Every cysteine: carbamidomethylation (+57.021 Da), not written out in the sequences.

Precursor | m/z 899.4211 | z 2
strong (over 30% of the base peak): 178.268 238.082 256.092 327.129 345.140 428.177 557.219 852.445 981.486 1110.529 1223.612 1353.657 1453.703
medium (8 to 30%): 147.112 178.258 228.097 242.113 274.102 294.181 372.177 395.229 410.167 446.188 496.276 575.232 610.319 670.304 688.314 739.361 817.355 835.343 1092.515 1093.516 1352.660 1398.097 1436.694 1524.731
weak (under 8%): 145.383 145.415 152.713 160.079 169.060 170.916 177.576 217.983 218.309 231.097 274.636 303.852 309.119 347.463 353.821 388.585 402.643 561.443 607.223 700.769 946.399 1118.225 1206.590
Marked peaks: 147.112: y1, 294.181: y2, 395.229: y3, 496.276: y4, 610.319: y5, 739.361: y6, 852.445: y7, 981.486: y8, 1110.529: y9, 1223.612: y10, 1352.660: y11, 1453.703: y12, 1524.731: y13, 274.102: b3, 345.140: b4, 446.188: b5, 575.232: b6, 688.314: b7, 817.355: b8, 946.399: b9, 1092.515: y9-H2O, 1206.590: y10-NH3, 169.060: b2-H2O, 256.092: b3-H2O, 327.129: b4-H2O, 428.177: b5-H2O, 557.219: b6-H2O, 670.304: b7-H2O, 231.097: internal-TE, 372.177: internal-EIE, 1093.516: y9-H2O isotope, 1353.657: y11 isotope
Suggested sequence: [Acetyl]-GSSATEIEELENTTFK
Conf.: very strong, 99%
Elemental formula: C76H120N18O32
Monoisotopic mass: 1796.8316 Da
Matched intensity: 73%
Cleavages seen: 13 of 15
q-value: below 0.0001
Source protein: Phosphodiesterase (PDE1A, A0A2I3N850)
Location: 2-17
Order not shown by the fragments: G1-S3

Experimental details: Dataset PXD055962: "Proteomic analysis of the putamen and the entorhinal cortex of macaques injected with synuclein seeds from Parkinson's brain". Sample details: organism: Papio (baboon). Enzymatic digestion was performed using trypsin. These are HCD spectra acquired on Orbitrap Fusion Lumos.